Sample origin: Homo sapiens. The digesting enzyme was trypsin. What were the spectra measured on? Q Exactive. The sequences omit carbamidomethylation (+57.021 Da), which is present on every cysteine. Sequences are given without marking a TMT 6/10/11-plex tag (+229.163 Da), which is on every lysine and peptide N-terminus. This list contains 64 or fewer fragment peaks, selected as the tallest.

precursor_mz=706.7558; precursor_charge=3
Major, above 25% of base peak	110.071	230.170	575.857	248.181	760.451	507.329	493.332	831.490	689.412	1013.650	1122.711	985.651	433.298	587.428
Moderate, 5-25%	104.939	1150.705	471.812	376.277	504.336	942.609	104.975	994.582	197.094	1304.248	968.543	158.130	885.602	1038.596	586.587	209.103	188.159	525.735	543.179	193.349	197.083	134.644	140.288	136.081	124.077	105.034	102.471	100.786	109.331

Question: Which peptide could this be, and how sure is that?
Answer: KLGQGAHHAAGQAGK
Probability correct: 0.99
Alternatives: n/a

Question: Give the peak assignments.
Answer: {"H immonium": 110.07, "internal-AH": 209.10, "cleaved tag": 230.17, "y1": 376.28, "y2": 433.30, "b5++": 471.81, "y3": 504.34, "b6++": 507.33, "b7++": 575.86, "b1": 587.43, "y5": 689.41, "y6": 760.45, "y7": 831.49, "b4": 885.60, "b5": 942.61, "y8": 968.54, "a6": 985.65, "b6": 1013.65, "a7": 1122.71, "b7": 1150.71}